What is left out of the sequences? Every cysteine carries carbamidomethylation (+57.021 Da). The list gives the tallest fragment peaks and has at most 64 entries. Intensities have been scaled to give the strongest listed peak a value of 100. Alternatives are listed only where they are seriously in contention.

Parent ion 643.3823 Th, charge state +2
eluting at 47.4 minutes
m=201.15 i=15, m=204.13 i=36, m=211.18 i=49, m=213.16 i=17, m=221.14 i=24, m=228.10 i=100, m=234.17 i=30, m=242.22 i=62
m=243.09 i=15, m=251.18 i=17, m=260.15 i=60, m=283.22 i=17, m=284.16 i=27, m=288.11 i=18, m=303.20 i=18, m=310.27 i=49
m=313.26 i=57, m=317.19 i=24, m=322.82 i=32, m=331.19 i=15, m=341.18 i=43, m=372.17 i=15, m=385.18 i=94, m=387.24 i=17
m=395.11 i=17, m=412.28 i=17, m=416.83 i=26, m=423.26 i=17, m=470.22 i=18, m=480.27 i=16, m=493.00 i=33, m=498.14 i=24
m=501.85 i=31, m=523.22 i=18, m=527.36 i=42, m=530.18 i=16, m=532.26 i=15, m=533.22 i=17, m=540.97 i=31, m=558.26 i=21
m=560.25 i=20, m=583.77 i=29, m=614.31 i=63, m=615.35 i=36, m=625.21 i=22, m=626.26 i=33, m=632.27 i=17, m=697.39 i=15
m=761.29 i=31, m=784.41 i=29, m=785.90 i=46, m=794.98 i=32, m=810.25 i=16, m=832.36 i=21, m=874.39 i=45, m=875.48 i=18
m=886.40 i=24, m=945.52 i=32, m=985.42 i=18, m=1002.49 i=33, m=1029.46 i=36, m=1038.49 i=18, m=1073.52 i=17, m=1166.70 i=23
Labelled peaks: 204.13 y2 +GK, 317.19 y3 +L, 527.36 y5 +PL, 614.31 y6 +S, 761.29 y7 +M[Oxidation], 874.39 y8 +L, 1002.49 y9 +Q, 501.85 y9^2, 558.26 y10^2 +I, 284.16 b3 +AVI, 985.42 y9-17, 395.11 b4-17, 412.28 b4 or y4-18, 875.48 y8 isotope
Possible identities:
1. AVIQLM[Oxidation]SPLLGK, probability 0.99
Modified residues: oxidation on M6
Elemental formula: C58H104N14O16S
Monoisotopic mass: 1284.7475 Da
Cleavages seen: 8 of 11
Source protein: Uncharacterized protein YlbA (ylbA, O34743)
Residues: 70-81
Neutral mass: 1284.750 Da

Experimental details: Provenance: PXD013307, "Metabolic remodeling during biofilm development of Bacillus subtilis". Origin (species): Bacillus subtilis subsp. subtilis NCIB 3610 = ATCC 6051 = DSM 10. Conditions of this sample: strain: NCIB 3610; material: pellicle biofilm cells; time: 32 h. Peptides were generated by digestion with trypsin. Acquired with HCD fragmentation. Fragment m/z values are accurate only to about 0.5.